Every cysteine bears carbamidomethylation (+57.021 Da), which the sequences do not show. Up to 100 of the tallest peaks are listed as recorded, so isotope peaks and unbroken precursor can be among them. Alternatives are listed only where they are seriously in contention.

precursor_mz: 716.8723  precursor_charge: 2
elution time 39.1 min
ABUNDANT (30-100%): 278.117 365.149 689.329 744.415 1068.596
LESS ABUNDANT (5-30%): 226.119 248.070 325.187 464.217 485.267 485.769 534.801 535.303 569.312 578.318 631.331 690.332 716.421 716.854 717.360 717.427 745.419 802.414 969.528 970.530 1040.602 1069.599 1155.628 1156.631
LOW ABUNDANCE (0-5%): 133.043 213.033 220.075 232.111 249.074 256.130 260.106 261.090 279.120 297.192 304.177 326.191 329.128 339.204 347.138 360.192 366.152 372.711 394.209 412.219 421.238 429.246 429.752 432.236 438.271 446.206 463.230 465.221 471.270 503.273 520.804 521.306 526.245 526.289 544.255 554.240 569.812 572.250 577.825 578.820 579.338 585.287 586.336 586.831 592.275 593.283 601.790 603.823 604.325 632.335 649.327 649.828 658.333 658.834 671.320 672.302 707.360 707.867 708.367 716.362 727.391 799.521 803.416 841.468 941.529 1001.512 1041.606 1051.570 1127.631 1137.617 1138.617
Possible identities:
  RFQAQLPQVSCV [0.99]
Modified residues: only the fixed ones; Formula: C62H101N19O18S; Calculated monoisotopic mass: 1431.7293 Da; Mass error: +0.5 ppm; Explained intensity: 91%; Bond coverage: 10 of 11; Order not fixed by the main ion series: R1-F2
Fragment matches: 133.04 -> C(cam) immonium; 220.08 -> SC-28 internal; 226.12 -> PQ internal; 248.07 -> SC internal; 249.07 -> SC internal 13C; 260.11 -> y2-18; 278.12 -> y2; 279.12 -> y2 13C; 304.18 -> b2; 325.19 -> PQV internal; 326.19 -> PQV internal 13C; 339.20 -> QLP internal; 347.14 -> y3-18; 365.15 -> y3; 366.15 -> y3 13C; 372.71 -> b6^2; 412.22 -> PQVS internal; 421.24 -> b7^2; 432.24 -> b3; 438.27 -> LPQV internal; 446.21 -> y4-18; 464.22 -> y4; 465.22 -> y4 13C; 485.27 -> b8^2; 485.77 -> b8^2 13C; 503.27 -> b4; 526.29 -> b9-17^2; 534.80 -> b9^2; 535.30 -> b9^2 13C; 569.31 -> b10-18^2; 569.81 -> b10-18^2 13C; 572.25 -> PQVSC internal; 578.32 -> b10^2; 578.82 -> b10^2 13C; 592.28 -> y5; 593.28 -> y5 13C; 631.33 -> b5; 632.34 -> b5 13C; 649.33 -> b11-18^2; 649.83 -> b11-18^2 13C; 658.33 -> b11^2; 658.83 -> b11^2 13C; 671.32 -> y6-18; 672.30 -> y6-17; 689.33 -> y6; 690.33 -> y6 13C; 707.87 -> precursor-18^2; 708.37 -> precursor-18^2 13C; 716.42 -> a6; 717.43 -> a6 13C; 727.39 -> b6-17; 744.42 -> b6; 745.42 -> b6 13C; 802.41 -> y7; 803.42 -> y7 13C; 841.47 -> b7; 941.53 -> a8; 969.53 -> b8; 970.53 -> b8 13C; 1001.51 -> y9; 1040.60 -> a9; 1041.61 -> a9 13C; 1051.57 -> b9-17; 1068.60 -> b9; 1069.60 -> b9 13C; 1127.63 -> a10; 1137.62 -> b10-18; 1138.62 -> b10-18 13C; 1155.63 -> b10; 1156.63 -> b10 13C

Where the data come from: The sample: run type: standard. Dissociation method: HCD. Source: synthetic peptides.